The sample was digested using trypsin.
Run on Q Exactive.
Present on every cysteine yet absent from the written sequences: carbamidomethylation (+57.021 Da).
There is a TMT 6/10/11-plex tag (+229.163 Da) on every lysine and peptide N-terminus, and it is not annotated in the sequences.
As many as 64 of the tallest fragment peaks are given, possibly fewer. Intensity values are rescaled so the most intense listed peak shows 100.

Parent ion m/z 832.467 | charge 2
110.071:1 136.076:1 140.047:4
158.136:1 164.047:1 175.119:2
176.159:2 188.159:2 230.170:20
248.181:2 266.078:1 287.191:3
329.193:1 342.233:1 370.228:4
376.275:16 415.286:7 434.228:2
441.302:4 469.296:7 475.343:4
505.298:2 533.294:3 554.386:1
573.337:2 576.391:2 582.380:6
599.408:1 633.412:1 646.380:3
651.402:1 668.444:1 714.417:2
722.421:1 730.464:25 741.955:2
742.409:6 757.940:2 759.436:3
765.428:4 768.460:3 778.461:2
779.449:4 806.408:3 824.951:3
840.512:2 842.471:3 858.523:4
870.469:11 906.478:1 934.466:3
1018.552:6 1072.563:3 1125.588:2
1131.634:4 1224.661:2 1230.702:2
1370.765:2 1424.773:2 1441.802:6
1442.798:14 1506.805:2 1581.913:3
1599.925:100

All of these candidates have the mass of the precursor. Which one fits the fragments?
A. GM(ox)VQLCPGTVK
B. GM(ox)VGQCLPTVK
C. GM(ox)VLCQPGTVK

C (GM(ox)VLCQPGTVK). In terms of matched b and y ions, the counts are 11 for A, 8 for B and 15 for C.

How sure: 0.99
Assignments: y5+ at 730.46, intact tag at 230.17, y1+ at 376.28, b6-CH4SO+ at 870.47, b3-CH4SO+ at 469.30, b4-CH4SO+ at 582.38, b5-CH4SO+ at 742.41, y7+ at 1018.55, y2+ at 475.34, y6+ at 858.52, b2-CH4SO+ at 370.23, y8+ at 1131.63, b6+ at 934.47, b3+ at 533.29, b1+ at 287.19, b4+ at 646.38, b5+ at 806.41, b9-CH4SO+ at 1125.59, b10-CH4SO+ at 1224.66, y9+ at 1230.70, y3+ at 576.39, b2+ at 434.23, a3+ at 505.30, y6-H2O+ at 840.51, y4+ at 633.41